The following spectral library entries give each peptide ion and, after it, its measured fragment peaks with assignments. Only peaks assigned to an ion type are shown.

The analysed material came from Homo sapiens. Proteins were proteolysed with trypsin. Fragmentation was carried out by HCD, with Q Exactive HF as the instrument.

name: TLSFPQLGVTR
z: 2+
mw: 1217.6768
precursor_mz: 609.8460
mz: [86.096,101.071,120.081,173.128,175.119,183.113,187.144,197.128,201.123,207.113,215.139,226.118,235.107,276.166,284.160,302.172,339.205,377.217,385.729,432.255,545.336,673.395,753.424,770.451,917.521,1004.551]
i: [67,10,47,3,10,2,100,3,7,9,40,10,7,2,33,14,3,3,24,11,10,11,4,99,16,65]
annotation: ["immonium L/I","immonium Q","immonium F","internal LS-28","y1","internal LS-18","a2","b2-18","internal LS","internal SF-28","b2","internal PQ","internal SF","y2","b3-18","b3","internal PQL","y7-17(2+)","y7(2+)","y4","y5","y6","y7-17","y7","y8","y9"]
Chance of being right: 99%

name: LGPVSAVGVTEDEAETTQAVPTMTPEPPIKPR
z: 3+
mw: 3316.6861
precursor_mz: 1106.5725
mz: [230.113,254.149,266.152,268.165,272.169,284.160,339.241,354.232,355.198,367.237,431.197,454.267,507.294,511.285,525.303,606.367,624.370,681.389,682.380,707.456,780.459,933.551,1034.583,1165.632,1266.669,1269.626,1325.667,1345.719,1346.725,1347.675,1363.741,1454.693,1462.805,1467.728,1476.216,1533.840,1661.893,1762.925,1863.988]
i: [2,2,2,5,2,2,8,3,4,4,2,2,6,2,6,2,8,2,10,26,7,21,10,2,2,8,4,2,2,14,100,2,10,2,7,9,3,5,2]
annotation: ["internal TQ","internal GPV","internal PVS-18","b3","y2","internal PVS","a4","y6(2+)","internal PVSA","b4","internal PTMT","b5","b6-18","internal PVSAVG","b6","b7-18","b7","b8","y12(2+)","y6","b9","y8","y9","y10","y11","y23(2+)","b14","y12-18","y12-17","y25(2+)","y12","b15","y13","y28-17(2+)","y28(2+)","y14","y15","y16","y17"]
Chance of being right: 99%